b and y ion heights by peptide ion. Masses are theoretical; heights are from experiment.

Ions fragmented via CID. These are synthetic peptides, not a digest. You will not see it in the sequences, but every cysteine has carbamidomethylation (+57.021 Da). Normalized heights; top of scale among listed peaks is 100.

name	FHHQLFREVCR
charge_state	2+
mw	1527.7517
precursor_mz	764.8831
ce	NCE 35
m/z	intensity %	label
285.135	65.9	b2+
332.172	0.9	b5++
335.150	10.1	y2+
360.185	0.9	y5++
422.194	32.3	b3+
434.218	46.6	y3+
490.261	2.4	y7++
550.252	15.1	b4+
554.290	6.4	y8++
563.261	26.6	y4+
597.812	11.7	b9++
622.819	60.1	y9++
663.336	20.4	b5+
677.827	16.5	b10++
691.349	20.0	y10++
719.362	100.0	y5+
810.405	13.1	b6+
866.430	8.6	y6+
966.506	15.5	b7+
979.514	9.3	y7+
1095.548	40.4	b8+
1107.573	6.8	y8+
1194.617	26.2	b9+
1244.632	4.6	y9+
1354.647	13.6	b10+
//

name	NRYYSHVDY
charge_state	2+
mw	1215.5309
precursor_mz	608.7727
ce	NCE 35
m/z	intensity %	label
182.081	0.8	y1+
267.121	0.1	y4++
271.151	1.2	b2+
297.108	3.4	y2+
299.143	0.2	b4++
342.659	0.1	b5++
392.169	0.1	y6++
396.177	3.4	y3+
411.188	55.1	b6++
434.215	1.1	b3+
460.722	38.3	b7++
473.701	0.1	y7++
518.236	100.0	b8++
533.235	2.9	y4+
551.751	0.3	y8++
597.278	7.4	b4+
620.267	2.3	y5+
684.310	13.0	b5+
783.331	0.9	y6+
821.369	24.0	b6+
920.437	4.9	b7+
946.394	1.2	y7+
1035.464	0.4	b8+
1102.495	0.1	y8+
//

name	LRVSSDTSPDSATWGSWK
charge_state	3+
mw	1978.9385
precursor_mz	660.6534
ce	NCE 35
m/z	intensity %	label
239.126	1.8	y4++
270.192	2.0	b2+
272.166	1.0	b5++
329.680	1.9	b6++
332.166	2.3	y5++
333.192	6.2	y2+
369.261	2.7	b3+
380.203	2.2	b7++
382.690	3.2	y6++
418.208	1.4	y7++
420.224	12.0	y3+
423.719	7.9	b8++
456.293	1.2	b4+
472.246	3.7	b9++
477.246	16.9	y4+
519.238	1.8	y9++
529.759	7.9	b10++
543.325	3.9	b5+
567.764	100.0	y10++
573.275	11.8	b11++
608.794	19.9	b12++
611.280	10.0	y11++
658.352	0.1	b6+
663.325	0.2	y5+
719.318	4.0	y13++
752.357	13.9	b14++
759.400	7.1	b7+
762.834	2.2	y14++
764.373	17.6	y6+
780.868	18.2	b15++
806.350	2.9	y15++
824.384	5.0	b16++
835.410	8.9	y7+
846.432	55.5	b8+
917.424	1.4	b17++
922.442	6.0	y8+
943.484	0.3	b9+
1037.469	1.8	y9+
1058.511	2.1	b10+
1134.521	14.3	y10+
1145.543	0.8	b11+
1216.580	0.6	b12+
1221.553	0.9	y11+
1317.628	0.3	b13+
//

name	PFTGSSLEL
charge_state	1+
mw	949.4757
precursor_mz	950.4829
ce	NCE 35
m/z	intensity %	label
346.176	6.2	b3+
374.229	0.7	y3+
403.198	6.3	b4+
461.261	1.1	y4+
490.230	14.8	b5+
548.293	1.8	y5+
577.262	7.0	b6+
605.314	4.5	y6+
690.346	26.2	b7+
706.362	20.4	y7+
819.388	100.0	b8+
853.430	3.2	y8+
//

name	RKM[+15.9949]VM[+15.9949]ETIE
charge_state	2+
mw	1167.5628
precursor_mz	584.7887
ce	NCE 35
m/z	intensity %	label
261.145	8.0	y2+
266.157	0.1	b4++
285.203	2.3	b2+
339.675	0.7	b5++
362.192	2.4	y3+
404.196	8.0	b6++
432.239	4.1	b3+
454.720	17.3	b7++
491.235	4.4	y4+
506.738	3.3	y8++
511.262	100.0	b8++
531.307	7.9	b4+
638.270	1.4	y5+
678.343	4.5	b5+
737.339	0.8	y6+
807.385	11.3	b6+
884.374	0.7	y7+
908.433	9.3	b7+
1012.469	0.1	y8+
1021.517	5.7	b8+
//

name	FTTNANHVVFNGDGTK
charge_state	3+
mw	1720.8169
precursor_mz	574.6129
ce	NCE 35
m/z	intensity %	label
239.119	0.1	y5++
249.123	7.6	b2+
296.140	0.9	y6++
305.182	2.1	y3+
369.674	2.3	y7++
393.680	1.1	b7++
419.209	1.0	y8++
443.214	6.9	b8++
464.214	0.8	b4+
468.743	0.8	y9++
477.230	1.8	y5+
492.749	5.1	b9++
535.251	2.0	b5+
537.272	0.8	y10++
591.273	2.4	y6+
594.294	4.9	y11++
623.304	1.6	b11++
629.812	5.3	y12++
649.294	0.3	b6+
651.815	0.4	b12++
686.834	11.0	y13++
709.328	3.5	b13++
737.358	100.0	y14++
737.839	100.0	b14++
738.342	19.8	y7+
786.353	1.2	b7+
787.882	18.1	y15++
788.363	18.1	b15++
837.410	14.1	y8+
885.421	0.8	b8+
936.479	1.1	y9+
984.490	1.4	b9+
1073.537	0.2	y10+
1131.558	0.2	b10+
1187.580	0.1	y11+
//

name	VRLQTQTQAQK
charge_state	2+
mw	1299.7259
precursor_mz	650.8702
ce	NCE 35
m/z	intensity %	label
256.177	5.3	b2+
275.171	13.8	y2+
288.161	1.9	y5++
346.208	27.5	y3+
352.190	5.0	y6++
369.261	11.6	b3+
402.714	0.6	y7++
414.240	9.5	b7++
466.743	0.5	y8++
474.267	12.7	y4+
478.270	10.9	b8++
497.319	30.8	b4+
523.285	4.9	y9++
575.315	38.9	y5+
598.367	43.8	b5+
601.336	33.6	y10++
703.373	16.8	y6+
726.426	52.8	b6+
804.421	20.2	y7+
827.473	35.7	b7+
932.480	6.4	y8+
955.532	66.4	b8+
1026.569	100.0	b9+
1045.564	18.5	y9+
1154.628	72.5	b10+
//

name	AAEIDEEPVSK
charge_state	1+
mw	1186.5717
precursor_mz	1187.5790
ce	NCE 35
m/z	intensity %	label
333.213	0.3	y3+
385.208	2.2	b4+
430.266	100.0	y4+
500.235	3.0	b5+
559.309	18.3	y5+
629.278	7.2	b6+
688.351	34.2	y6+
758.320	16.8	b7+
803.378	22.1	y7+
855.373	10.1	b8+
916.462	26.7	y8+
954.441	15.7	b9+
1041.474	9.5	b10+
1045.505	11.4	y9+
1116.542	2.9	y10+
//

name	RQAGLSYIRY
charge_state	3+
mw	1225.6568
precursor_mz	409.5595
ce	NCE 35
m/z	intensity %	label
143.087	0.6	b2++
182.081	65.0	y1+
207.116	4.2	b4++
226.137	8.9	y3++
263.658	14.7	b5++
285.167	2.4	b2+
307.174	82.4	b6++
307.668	82.4	y4++
338.182	22.6	y2+
351.184	63.2	y5++
356.204	6.3	b3+
388.706	53.7	b7++
413.226	13.2	b4+
436.237	4.3	y7++
445.248	19.2	b8++
451.266	100.0	y3+
471.756	2.6	y8++
526.310	61.5	b5+
613.342	23.1	b6+
614.330	55.1	y4+
701.362	25.4	y5+
776.405	3.9	b7+
814.446	0.4	y6+
871.467	0.4	y7+
//